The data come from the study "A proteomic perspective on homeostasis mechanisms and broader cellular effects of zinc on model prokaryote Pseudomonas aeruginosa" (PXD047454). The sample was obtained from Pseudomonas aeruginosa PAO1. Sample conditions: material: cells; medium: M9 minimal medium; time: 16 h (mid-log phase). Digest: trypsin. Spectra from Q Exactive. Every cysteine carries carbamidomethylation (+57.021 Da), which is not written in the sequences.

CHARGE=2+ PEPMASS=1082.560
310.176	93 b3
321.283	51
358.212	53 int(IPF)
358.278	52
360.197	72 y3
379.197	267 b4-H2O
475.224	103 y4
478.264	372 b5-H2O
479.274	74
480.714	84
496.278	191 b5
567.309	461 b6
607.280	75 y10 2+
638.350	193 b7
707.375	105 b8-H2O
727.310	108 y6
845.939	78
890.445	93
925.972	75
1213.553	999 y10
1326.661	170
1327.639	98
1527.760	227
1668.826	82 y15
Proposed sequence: (-17.03)-QVVSVAASLIPFLEHDDANR [0.90]
Mods: cyclisation to pyroglutamate on the N-terminus
Matched intensity: 76%
Organism: Pseudomonas aeruginosa
Observed mass: 2163.105 Da